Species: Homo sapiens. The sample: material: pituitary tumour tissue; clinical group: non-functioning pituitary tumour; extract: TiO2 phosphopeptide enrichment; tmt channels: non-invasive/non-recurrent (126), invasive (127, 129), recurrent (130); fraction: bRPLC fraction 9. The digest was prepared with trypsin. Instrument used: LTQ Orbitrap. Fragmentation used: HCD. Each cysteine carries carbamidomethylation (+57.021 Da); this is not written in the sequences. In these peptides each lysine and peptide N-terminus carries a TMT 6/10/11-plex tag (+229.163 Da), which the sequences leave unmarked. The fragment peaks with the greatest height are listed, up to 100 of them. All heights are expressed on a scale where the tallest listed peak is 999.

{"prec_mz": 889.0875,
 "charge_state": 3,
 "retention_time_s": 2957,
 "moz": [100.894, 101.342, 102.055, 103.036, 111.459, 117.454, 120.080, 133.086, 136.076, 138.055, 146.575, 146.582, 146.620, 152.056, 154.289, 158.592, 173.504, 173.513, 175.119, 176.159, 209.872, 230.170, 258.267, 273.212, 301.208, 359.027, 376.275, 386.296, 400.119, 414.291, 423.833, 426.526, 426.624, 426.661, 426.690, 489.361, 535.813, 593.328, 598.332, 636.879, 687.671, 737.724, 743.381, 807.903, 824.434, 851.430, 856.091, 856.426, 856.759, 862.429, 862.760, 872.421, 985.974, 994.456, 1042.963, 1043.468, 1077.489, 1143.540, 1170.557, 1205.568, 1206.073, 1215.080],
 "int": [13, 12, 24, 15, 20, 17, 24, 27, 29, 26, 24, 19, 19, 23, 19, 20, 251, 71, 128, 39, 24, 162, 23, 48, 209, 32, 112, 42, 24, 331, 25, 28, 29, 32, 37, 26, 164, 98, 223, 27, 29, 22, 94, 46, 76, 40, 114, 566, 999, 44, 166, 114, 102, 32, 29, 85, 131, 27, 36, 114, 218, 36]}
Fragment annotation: y1 = 175.12, y4 = 598.33, y6²⁺ = 535.81, y7²⁺ = 593.33, y10²⁺ = 743.38, y11²⁺ = 807.90, y12²⁺ = 872.42, y14²⁺ = 994.46, b1 = 301.21, b2 = 414.29, y16-H3PO4²⁺ = 1077.49, b6-H3PO4 = 824.43, a1 = 273.21, a2 = 386.30, precursor-H3PO4³⁺ = 856.43, imm(E) = 102.06, imm(F) = 120.08, imm(Y) = 136.08, whole tag = 230.17, precursor-H3PO4³⁺ isotope = 856.76
Proposed peptide: ALPS[Phospho]EDEEGQDDKDFYLR
Estimated probability: 0.99
Molecular formula: C107[13C]8H176N25[15N]2O43P | Precursor mass error: +1.7 ppm | Intensity explained: 63% | Bonds covered: 10 of 17 | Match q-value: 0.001 | Taxon: Homo sapiens